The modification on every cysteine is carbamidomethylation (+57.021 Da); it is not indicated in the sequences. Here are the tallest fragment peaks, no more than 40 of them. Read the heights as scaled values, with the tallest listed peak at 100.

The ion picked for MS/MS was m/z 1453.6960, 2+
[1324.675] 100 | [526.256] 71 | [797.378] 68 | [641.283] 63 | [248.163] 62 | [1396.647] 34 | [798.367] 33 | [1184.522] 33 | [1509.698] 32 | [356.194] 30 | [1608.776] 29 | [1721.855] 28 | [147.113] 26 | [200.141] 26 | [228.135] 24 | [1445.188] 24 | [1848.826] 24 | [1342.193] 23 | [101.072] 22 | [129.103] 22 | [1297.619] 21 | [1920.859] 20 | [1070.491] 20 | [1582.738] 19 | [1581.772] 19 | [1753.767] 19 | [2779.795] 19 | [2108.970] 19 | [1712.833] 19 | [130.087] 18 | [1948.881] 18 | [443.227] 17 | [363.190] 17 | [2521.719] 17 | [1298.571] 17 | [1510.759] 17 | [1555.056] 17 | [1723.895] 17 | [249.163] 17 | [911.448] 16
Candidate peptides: {"NLQSIEDSVAHSDIVIN(deam)CIGVDYDTK": 0.45, "NLQSIEDSVAHSDIVINCIGVDYDTK picked at isotope +1": 0.15}
The 1 Da shift has two readings: isotope or deamidation.
Matched peaks, taking the likeliest candidate:
* 101.072 = Imm-Q
* 129.103 = y1-H2O
* 130.087 = y1-NH3
* 147.113 = y1
* 200.141 = a2
* 228.135 = b2
* 248.163 = y2
* 356.194 = b3
* 363.190 = y3
* 443.227 = b4
* 526.256 = y4
* 641.283 = y5
* 797.378 = y7
* 1070.491 = y9
* 1396.647 = b13
* 1445.188 = p-NH3++
* 1510.759 = y13
* 1608.776 = b15
* 1712.833 = y15
* 1721.855 = b16

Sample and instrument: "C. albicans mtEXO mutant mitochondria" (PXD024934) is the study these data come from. Derived from Candida albicans. Recorded for this sample: material: isolated mitochondria; extract: FASP trypsin digest. Enzyme: trypsin. Instrument: LTQ Orbitrap Elite (fragmentation by HCD).